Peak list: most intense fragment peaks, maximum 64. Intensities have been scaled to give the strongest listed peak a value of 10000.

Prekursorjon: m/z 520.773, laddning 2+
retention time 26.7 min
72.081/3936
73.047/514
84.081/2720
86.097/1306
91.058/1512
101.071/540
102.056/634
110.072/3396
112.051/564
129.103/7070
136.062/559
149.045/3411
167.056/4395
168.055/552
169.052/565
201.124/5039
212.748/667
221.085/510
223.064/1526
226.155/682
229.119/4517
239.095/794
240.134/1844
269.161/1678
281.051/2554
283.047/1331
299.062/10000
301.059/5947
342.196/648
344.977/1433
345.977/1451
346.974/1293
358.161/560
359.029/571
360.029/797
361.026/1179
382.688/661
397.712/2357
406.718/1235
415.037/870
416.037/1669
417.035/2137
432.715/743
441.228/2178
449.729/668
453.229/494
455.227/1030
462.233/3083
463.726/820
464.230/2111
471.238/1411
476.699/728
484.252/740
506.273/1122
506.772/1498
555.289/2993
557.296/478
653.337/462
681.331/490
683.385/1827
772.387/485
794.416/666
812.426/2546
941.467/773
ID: VEEKANTHL, 99%
Mods: none | Formula: C44H73N13O16 | Monoisotopic mass: 1039.5298 Da | Explained intensity: 39% | Bond coverage: 7 of 8 | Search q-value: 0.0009 | Protein: Tetratricopeptide repeat protein 19, mitochondrial (TTC19, Q6DKK2) | Observed mass: 1039.531 Da
Explained peaks: 72.081 (imm V) | 84.081 (imm K-NH3) | 86.097 (imm L/I) | 102.056 (imm E) | 110.072 (imm H) | 201.124 (a2) | 229.119 (b2) | 269.161 (y2) | 342.196 (y6^2) | 358.161 (b3) | 397.712 (y7-H2O^2) | 406.718 (y7^2) | 455.227 (b8^2) | 462.233 (y8-H2O^2) | 471.238 (y8^2) | 484.252 (y4) | 555.289 (y5) | 557.296 (b5) | 683.385 (y6) | 772.387 (b7) | 794.416 (y7-H2O) | 812.426 (y7) | 941.467 (y8)

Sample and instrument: The sample analysed here came from Homo sapiens. Recorded for this sample: strain: HAP1; material: cultured cells; extract: HLA class I immunopeptides (W6/32 immunoprecipitation). The workflow contained no protease digestion step. Data were collected with HCD fragmentation on Q Exactive HF.